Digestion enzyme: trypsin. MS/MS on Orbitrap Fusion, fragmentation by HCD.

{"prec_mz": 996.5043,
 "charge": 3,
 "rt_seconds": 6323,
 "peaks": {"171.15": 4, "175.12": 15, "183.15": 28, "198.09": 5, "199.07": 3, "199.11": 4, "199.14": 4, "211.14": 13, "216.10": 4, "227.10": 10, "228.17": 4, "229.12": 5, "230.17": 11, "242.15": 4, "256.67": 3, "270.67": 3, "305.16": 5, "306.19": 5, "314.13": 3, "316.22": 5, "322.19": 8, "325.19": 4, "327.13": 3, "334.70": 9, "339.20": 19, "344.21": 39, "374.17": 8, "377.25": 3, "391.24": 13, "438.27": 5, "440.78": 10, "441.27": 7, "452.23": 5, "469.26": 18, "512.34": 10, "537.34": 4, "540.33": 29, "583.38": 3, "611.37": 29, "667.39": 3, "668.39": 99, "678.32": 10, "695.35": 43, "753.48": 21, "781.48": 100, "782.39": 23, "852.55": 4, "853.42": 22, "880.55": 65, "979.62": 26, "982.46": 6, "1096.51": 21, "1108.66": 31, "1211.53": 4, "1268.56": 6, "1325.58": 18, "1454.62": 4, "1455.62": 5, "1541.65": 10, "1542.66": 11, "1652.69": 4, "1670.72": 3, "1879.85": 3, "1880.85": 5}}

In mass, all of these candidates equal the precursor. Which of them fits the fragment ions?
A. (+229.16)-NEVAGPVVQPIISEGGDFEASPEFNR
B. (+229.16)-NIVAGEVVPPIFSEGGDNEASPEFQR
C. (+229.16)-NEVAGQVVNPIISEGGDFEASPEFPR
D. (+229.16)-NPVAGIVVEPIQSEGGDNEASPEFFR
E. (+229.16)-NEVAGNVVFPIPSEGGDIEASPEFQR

Candidate D: (+229.16)-NPVAGIVVEPIQSEGGDNEASPEFFR. Matching b and y ions: 8 for A, 4 for B, 2 for C, 23 for D and 2 for E.

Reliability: very strong, 99%
Fragment ions: {"b6+": 781.48, "b5+": 668.39, "b7+": 880.55, "y5+": 695.35, "b1+": 344.21, "b9+": 1108.66, "b4+": 611.37, "b3+": 540.33, "int PI-CO": 183.15, "b8+": 979.62, "y6+": 782.39, "y7+": 853.42, "y9+": 1096.51, "a6+": 753.48, "int PIQ": 339.20, "y3+": 469.26, "y12+": 1325.58, "y1+": 175.12, "int PI": 211.14, "cleaved tag": 230.17, "y14+ 13C": 1542.66, "int EP": 227.10, "y14+": 1541.65, "a3+": 512.34, "y5-NH3+": 678.32, "y2+": 322.19, "int PEF": 374.17, "b2+": 441.27, "y8+": 982.46, "y11+": 1268.56, "y2-NH3+": 305.16, "y17+ 13C": 1880.85, "a1+": 316.22, "y3-NH3+": 452.23, "int VE": 229.12, "y13+ 13C": 1455.62, "int QS-H2O": 198.09, "int PVAGI": 438.27, "y13+": 1454.62, "int IQ": 242.15, "int PVAGIV": 537.34, "int VV": 199.14, "a7+": 852.55, "int VV-CO": 171.15, "y10+": 1211.53, "int PVAG": 325.19, "y15-NH3+": 1652.69, "int QS": 216.10, "int EP-CO": 199.11, "y17+": 1879.85, "a4+": 583.38, "int SPE": 314.13}